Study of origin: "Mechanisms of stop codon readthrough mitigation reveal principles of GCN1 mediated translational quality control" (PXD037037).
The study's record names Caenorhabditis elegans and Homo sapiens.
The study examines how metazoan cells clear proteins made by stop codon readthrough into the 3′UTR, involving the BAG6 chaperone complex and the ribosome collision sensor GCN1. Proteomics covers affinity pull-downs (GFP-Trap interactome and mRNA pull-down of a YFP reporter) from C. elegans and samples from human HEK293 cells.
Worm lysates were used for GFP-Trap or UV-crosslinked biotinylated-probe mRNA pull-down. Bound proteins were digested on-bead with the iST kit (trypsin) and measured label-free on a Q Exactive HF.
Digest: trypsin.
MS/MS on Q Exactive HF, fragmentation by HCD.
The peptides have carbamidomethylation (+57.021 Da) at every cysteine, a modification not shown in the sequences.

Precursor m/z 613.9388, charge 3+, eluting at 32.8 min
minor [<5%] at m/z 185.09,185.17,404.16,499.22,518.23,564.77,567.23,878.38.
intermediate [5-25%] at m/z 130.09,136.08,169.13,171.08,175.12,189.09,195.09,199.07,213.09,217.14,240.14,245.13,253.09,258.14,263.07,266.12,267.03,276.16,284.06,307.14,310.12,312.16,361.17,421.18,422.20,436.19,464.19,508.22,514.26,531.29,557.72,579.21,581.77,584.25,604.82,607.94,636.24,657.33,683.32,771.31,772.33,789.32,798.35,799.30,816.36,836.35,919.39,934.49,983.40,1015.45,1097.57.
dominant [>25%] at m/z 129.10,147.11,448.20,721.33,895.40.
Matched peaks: y(1)-H2O at 129.10; y(1) at 147.11; y(7) at 895.40; y(7)++ at 448.20; y(2) at 307.14; y(6) at 798.35; y(4) at 584.25; immonium Y at 136.08; b(7)-H2O at 636.24; y(5) at 683.32; y(1)-NH3 at 130.09; y(3) at 421.18; b(8)-H2O at 799.30; b(6)-H2O at 579.21; b(2)-H2O at 199.07; a(2) at 189.09; int(PDV) at 312.16; precursor-H2O+++ at 607.94; b(5)-H2O at 464.19; int(GHD) at 310.12; int(AGH) at 266.12; y(3)-NH3 at 404.16; y(13)+++ at 518.23; y(4)-NH3 at 567.23
Leading candidate: ESAGHDGYKPDVYNCK
Confidence: 0.90
Calculated mass: 1838.7894 Da
Error: +2.8 ppm
Share of listed intensity explained: 53%
Bonds covered: 8 of 15
From protein: Chitin-binding type-2 domain-containing protein (ule-1, O01780)
Residues the ladder does not order: E1-A3, G4-K9